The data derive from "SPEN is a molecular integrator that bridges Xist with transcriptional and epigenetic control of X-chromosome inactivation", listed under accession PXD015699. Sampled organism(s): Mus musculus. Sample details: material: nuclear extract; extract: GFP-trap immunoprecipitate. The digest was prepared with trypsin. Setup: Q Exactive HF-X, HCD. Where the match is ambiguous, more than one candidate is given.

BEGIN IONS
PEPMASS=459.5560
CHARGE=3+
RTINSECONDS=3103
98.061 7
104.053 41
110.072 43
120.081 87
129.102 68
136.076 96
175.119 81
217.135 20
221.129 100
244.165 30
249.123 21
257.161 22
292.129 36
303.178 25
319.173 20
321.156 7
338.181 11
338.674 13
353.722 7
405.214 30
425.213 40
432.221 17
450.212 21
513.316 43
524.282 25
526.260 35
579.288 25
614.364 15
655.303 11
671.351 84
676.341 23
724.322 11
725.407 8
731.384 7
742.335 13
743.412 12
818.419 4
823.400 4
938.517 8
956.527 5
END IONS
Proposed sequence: YQLMVSETSYR
Est. probability: 0.99
Competing matches: nothing close
Modifications: none
Mass error: +1.4 ppm
Measured neutral mass: 1375.646 Da
Order not shown by the fragments: Y1-Q2, M4-V5
Assigned peaks: imm. Y (136.076) | y1 (175.119) | imm. M (104.053) | y3 (425.213) | b2 (292.129) | y4 (526.260) | b3 (405.214) | y6 (742.335) | y2 (338.181) | y5 (655.303) | y6-H2O (724.322) | y2-NH3 (321.156) | y7-H2O (823.400)